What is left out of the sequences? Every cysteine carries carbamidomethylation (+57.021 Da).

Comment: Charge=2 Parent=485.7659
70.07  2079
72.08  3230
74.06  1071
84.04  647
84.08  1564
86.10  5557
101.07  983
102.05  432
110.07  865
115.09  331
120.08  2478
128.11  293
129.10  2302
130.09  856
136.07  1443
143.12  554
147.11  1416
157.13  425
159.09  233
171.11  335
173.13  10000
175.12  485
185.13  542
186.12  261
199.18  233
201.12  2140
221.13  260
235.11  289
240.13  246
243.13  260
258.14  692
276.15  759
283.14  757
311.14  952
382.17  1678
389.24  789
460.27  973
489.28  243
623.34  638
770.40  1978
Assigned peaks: immonium V = 72.08, a1 = 74.06, immonium E-H2O = 84.04, immonium K-NH3 = 84.08, immonium L/I = 86.10, immonium E = 102.05, immonium F = 120.08, y1-H2O = 129.10, y1-NH3 = 130.09, immonium Y = 136.07, y1 = 147.11, int. AL-CO = 157.13, a2 = 173.13, int. AL = 185.13, b2 = 201.12, int. YA = 235.11, int. LE = 243.13, y2-H2O = 258.14, y2 = 276.15, int. FY-CO = 283.14, int. FY = 311.14, int. FYA = 382.17, y3 = 389.24, y4 = 460.27, y5 = 623.34, y6 = 770.40
Assignment: TVFYALEK [confident, 99%]
Formula: C47H71N9O13 | Calculated monoisotopic mass: 969.5171 Da | Error: +0.1 ppm | Intensity explained: 86% | Backbone bonds with an ion: 6 of 7 | Neutral mass: 969.517 Da | Residues whose order the peaks leave open: T1-V2

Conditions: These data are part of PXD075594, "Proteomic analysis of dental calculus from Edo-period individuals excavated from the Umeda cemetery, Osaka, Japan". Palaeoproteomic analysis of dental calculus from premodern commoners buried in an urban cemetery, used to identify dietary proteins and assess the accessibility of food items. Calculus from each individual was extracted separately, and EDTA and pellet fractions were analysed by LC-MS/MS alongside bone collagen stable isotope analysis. Conditions of this sample: organism: Homo sapiens; material: dental calculus (archaeological). For digestion, trypsin was used. MS/MS on Q Exactive Plus, fragmentation by HCD.